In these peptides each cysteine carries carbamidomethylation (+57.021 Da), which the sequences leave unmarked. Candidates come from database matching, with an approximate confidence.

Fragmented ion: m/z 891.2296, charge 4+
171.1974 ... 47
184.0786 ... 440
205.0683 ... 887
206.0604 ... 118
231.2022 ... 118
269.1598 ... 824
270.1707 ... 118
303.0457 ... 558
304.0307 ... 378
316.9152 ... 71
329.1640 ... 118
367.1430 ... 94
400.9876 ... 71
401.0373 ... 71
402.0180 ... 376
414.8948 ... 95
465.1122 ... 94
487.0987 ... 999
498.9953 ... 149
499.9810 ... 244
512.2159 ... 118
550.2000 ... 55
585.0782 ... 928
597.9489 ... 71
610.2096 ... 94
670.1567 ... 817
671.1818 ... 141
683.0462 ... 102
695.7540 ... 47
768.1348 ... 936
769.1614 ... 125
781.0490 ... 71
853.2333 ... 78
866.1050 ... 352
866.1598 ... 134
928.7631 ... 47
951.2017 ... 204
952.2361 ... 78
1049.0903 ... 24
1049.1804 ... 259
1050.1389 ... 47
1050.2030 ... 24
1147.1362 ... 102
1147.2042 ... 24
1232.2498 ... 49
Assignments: no assignments
Best hit: none found
Observed mass: 3560.889 Da

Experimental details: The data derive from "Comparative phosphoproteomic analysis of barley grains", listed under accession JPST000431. Sample details: organism: Hordeum vulgare; material: seed embryo; extract: phosphopeptide enrichment (HAMMOC). Peptides were generated by digestion with trypsin. Instrument used: TripleTOF 5600.